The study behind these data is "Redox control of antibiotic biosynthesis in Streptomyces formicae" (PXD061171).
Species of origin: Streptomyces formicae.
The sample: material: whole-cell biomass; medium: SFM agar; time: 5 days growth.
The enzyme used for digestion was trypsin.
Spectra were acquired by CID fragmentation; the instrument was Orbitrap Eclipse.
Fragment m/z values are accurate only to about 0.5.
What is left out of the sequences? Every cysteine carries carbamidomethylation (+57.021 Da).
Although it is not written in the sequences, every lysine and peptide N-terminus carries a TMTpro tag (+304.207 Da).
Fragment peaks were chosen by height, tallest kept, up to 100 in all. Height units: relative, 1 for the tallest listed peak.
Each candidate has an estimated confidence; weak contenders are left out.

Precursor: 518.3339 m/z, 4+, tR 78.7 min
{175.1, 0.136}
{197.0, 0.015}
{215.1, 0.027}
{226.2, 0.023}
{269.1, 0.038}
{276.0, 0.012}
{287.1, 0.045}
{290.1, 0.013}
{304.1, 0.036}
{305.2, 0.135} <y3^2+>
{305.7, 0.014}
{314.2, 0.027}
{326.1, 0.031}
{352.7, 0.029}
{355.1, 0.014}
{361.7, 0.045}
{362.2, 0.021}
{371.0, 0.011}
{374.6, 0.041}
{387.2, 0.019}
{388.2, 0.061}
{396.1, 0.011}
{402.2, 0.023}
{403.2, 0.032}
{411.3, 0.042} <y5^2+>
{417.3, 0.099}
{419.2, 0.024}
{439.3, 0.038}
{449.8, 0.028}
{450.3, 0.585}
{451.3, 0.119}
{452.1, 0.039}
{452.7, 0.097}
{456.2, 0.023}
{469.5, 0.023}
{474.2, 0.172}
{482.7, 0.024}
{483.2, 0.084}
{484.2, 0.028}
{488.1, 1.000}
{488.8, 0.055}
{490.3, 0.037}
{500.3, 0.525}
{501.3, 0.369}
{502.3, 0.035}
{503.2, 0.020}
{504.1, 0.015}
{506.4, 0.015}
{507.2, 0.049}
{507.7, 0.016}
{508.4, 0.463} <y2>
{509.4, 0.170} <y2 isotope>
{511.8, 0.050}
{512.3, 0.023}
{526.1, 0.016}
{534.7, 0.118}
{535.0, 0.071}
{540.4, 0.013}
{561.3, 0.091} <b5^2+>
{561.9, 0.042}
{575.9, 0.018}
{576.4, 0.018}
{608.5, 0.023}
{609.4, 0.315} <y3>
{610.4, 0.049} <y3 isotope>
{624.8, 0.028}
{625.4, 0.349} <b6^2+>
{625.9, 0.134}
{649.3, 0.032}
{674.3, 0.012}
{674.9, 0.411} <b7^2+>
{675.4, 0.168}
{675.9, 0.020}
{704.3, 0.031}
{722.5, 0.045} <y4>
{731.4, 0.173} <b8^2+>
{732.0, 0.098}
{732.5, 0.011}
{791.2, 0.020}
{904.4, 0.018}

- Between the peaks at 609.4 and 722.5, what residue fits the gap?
  The residue mass of leucine or isoleucine (L/I) is 113.1, which matches the gap of 113.1.

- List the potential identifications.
  KGDLVQVITGK, 99%

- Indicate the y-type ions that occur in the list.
  y2, y3, y4 and y5.

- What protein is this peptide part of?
  Large ribosomal subunit protein uL24 (rplX, A0A291QEB9), residues 5 to 15.